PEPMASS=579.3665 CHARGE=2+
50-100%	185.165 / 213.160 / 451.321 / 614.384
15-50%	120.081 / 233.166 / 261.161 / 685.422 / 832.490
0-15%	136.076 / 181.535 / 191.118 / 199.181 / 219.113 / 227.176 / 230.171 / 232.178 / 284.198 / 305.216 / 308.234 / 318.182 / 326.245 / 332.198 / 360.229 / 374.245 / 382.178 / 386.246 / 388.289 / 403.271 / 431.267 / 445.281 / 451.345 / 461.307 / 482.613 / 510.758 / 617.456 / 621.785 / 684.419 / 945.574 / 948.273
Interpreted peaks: 120.081 (imm. F), 136.076 (imm. Y), 185.165 (a2), 191.118 (internal-FA-CO), 199.181 (internal-LI-CO), 213.160 (b2), 219.113 (internal-FA), 227.176 (internal-LI), 233.166 (internal-IF-CO), 261.161 (internal-IF), 305.216 (cleaved tag), 308.234 (b3-H2O), 326.245 (b3), 332.198 (internal-IFA), 374.245 (internal-LIF), 382.178 (internal-FAY), 445.281 (internal-LIFA), 451.321 (y1), 614.384 (y2), 685.422 (y3), 832.490 (y4), 945.574 (y5)
Peptide: VLIFAYK(+304.21) (0.98)
Molecular formula: C52[13C]7H93N9[15N]2O12
Theoretical neutral mass: 1156.7181 Da
Precursor mass error: +0.3 ppm
Share of listed intensity explained: 90%
Bond coverage: 5 of 6
From protein: Tripeptidyl-peptidase 2 (Tpp2, Q64514)
Protein positions: 1194-1200
Neutral mass: 1156.718 Da

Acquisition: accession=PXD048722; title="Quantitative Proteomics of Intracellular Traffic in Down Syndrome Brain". The sample was obtained from Mus musculus. The sample: strain: Ts65Dn x B6C3F1 offspring; material: cerebral cortex synaptic fraction; extract: Triton-insoluble synaptic fraction. Cleavage enzyme: trypsin. Note that the instrument was Orbitrap Fusion.